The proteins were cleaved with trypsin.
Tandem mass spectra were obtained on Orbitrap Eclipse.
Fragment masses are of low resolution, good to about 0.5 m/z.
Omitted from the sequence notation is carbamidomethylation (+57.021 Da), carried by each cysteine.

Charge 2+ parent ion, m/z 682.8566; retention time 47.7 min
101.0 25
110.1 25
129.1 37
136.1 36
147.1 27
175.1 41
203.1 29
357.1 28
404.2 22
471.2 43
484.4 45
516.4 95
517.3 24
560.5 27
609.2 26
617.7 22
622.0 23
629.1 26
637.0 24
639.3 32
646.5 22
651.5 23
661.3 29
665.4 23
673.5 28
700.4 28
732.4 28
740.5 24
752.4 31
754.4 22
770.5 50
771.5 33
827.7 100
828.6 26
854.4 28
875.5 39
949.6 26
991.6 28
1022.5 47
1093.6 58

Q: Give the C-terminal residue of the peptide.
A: K, that is, lysine.

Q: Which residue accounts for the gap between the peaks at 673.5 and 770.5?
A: The distance between the peaks is 97.0, which fits the residue mass of proline (P), 97.1.

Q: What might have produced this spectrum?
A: SDATYGPGVLVASK, probability 99%

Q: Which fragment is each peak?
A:
m/z 129.1: y1-H2O
m/z 136.1: imm(Y)
m/z 147.1: y1
m/z 175.1: a2
m/z 203.1: b2
m/z 357.1: b4-H2O
m/z 404.2: y4
m/z 639.3: y13 2+
m/z 673.5: y7
m/z 770.5: y8
m/z 827.7: y9
m/z 828.6: y9 isotope

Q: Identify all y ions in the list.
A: y1, y4, y7, y8, y9 and y13.

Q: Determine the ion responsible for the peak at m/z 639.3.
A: m/z 639.3: y13 2+, the last 13 residues (DATYGPGVLVASK), charge 2+.

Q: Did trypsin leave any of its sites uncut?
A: None were missed.

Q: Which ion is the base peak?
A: m/z 827.7 = y9; the last 9 residues (GPGVLVASK), charge 1+.